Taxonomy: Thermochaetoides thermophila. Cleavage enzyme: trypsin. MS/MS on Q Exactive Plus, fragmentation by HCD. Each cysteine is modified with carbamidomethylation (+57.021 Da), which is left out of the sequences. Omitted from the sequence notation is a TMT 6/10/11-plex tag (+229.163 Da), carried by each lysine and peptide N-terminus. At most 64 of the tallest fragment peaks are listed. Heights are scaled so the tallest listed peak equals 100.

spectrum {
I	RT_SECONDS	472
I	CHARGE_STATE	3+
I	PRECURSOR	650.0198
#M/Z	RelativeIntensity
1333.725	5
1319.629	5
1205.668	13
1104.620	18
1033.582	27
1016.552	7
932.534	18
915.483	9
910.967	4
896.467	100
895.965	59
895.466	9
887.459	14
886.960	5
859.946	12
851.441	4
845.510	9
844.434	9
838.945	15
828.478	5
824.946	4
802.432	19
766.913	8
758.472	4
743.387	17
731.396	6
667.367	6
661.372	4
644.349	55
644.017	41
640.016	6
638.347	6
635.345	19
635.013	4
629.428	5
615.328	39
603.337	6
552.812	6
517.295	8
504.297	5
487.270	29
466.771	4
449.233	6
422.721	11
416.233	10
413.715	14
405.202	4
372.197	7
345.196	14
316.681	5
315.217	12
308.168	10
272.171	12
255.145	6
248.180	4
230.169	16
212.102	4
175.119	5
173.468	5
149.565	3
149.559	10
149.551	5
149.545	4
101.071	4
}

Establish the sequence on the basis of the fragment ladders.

At charge 3+, a precursor m/z of 650.0198 gives a neutral mass of 1947.038 Da.

y-ion series, C-terminus onward, starting at 19.018 (water plus a proton):
y1 175.119: +156.101 = R
y2 272.171: +97.052 = P
y3 629.428: +357.257 = K(+229.16)
y4 758.472: +129.044 = E
y5 845.510: +87.038 = S
y6 932.534: +87.024 = S
y7 1033.582: +101.048 = T
y8 1104.620: +71.038 = A
y9 1205.668: +101.048 = T
y10 1333.725: +128.057 = Q
Subtract the last y ion from the whole peptide (MH+): 614.32 = an unassigned stretch

b-ion ladder, read starting at the N-terminus, from a single proton (1.007):
b1 345.196: +344.189 = D with the terminal +229.16
b2 416.233: +71.037 = A
b3 487.270: +71.037 = A
b4 615.328: +128.058 = Q
b5 743.387: +128.059 = Q
b6 844.434: +101.047 = T
b? 1319.629: +475.195 = an unassigned stretch
From the last b ion to the whole peptide (MH+, less water): 610.41 = an unassigned stretch

This spectrum was matched to DAAQQTATSSEKPR, which has a computed mass of 1947.043 Da.

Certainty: 0.99
Identified fragments:
  175.119 y1
  272.171 y2
  629.428 y3
  315.217 y3++
  758.472 y4
  845.510 y5
  932.534 y6
  466.771 y6++
  1033.582 y7
  517.295 y7++
  1104.620 y8
  552.812 y8++
  1205.668 y9
  603.337 y9++
  1333.725 y10
  667.367 y10++
  731.396 y11++
  766.913 y12++
  802.432 y13++
  345.196 b1
  416.233 b2
  487.270 b3
  615.328 b4
  743.387 b5
  844.434 b6
  1319.629 b11
  838.945 b12++
  255.145 y2-NH3
  828.478 y5-NH3
  1016.552 y7-NH3
  644.017 precursor-H2O+++
  644.349 precursor-NH3+++
  661.372 internal-SSEK
  101.071 Q immonium
  230.169 cleaved tag